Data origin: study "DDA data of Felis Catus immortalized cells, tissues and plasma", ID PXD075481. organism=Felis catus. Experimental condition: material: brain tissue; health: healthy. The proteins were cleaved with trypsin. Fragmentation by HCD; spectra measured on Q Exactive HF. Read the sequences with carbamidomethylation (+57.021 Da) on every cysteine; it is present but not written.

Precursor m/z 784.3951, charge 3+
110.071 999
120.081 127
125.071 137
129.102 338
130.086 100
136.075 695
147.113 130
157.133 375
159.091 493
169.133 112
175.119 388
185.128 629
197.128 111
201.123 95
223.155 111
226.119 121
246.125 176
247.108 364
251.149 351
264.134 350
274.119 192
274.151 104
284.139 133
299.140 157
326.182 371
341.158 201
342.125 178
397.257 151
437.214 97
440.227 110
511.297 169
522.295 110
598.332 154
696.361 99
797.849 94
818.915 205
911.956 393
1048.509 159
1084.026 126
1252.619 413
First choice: LAASWWVERPEEGELSPAPAR [good]
Modifications: none
Error: -3.0 ppm
Matched intensity: 44%
Protein's organism: Felis catus
Explained peaks: a2 157.133, immonium W 159.091, y1 175.119, b2 185.128, internal LS 201.123, internal SW-CO 246.125, internal SW 274.119, y3-NH3 326.182, y5 511.297, y6 598.332, y15++ 818.915, y16++ 911.956, y18++ 1048.509, y19++ 1084.026, y12 1252.619